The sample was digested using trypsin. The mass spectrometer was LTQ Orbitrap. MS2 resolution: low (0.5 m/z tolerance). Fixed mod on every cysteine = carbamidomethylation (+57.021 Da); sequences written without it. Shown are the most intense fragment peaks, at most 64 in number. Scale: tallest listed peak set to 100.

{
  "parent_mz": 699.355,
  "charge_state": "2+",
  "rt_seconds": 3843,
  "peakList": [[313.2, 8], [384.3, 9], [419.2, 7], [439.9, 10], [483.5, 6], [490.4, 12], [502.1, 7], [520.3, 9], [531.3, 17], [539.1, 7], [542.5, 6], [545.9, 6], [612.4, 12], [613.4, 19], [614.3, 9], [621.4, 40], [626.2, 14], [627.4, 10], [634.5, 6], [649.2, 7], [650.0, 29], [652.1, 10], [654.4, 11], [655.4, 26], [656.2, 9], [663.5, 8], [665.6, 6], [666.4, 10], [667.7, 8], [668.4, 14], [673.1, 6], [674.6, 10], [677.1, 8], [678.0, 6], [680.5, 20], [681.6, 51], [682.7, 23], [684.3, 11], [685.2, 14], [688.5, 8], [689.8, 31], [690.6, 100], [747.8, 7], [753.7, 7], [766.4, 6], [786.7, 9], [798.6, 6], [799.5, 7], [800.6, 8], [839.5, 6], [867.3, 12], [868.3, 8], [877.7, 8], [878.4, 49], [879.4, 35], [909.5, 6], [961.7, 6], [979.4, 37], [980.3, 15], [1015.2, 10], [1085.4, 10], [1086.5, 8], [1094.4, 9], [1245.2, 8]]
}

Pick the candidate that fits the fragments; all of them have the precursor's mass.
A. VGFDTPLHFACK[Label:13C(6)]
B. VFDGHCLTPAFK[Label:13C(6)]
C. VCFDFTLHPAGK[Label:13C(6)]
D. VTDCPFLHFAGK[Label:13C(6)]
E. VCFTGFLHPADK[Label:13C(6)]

A: VGFDTPLHFACK[Label:13C(6)]. For the b and y ions, the match counts are 16 for A, 6 for B, 2 for C, 3 for D and 2 for E.

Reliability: firm, 99%
Ion assignments:
y2: 313.2
y3: 384.3
y4: 531.3
y5: 668.4
y7: 878.4
y7(2+): 439.9
y8: 979.4
y8(2+): 490.4
y9: 1094.4
y10(2+): 621.4
y11(2+): 650.0
b4: 419.2
b5: 520.3
b8: 867.3
b10: 1085.4
b5-H2O: 502.1
parent-H2O(2+): 690.6
b8+i: 868.3
y7+i: 879.4
y8+i: 980.3
b10+i: 1086.5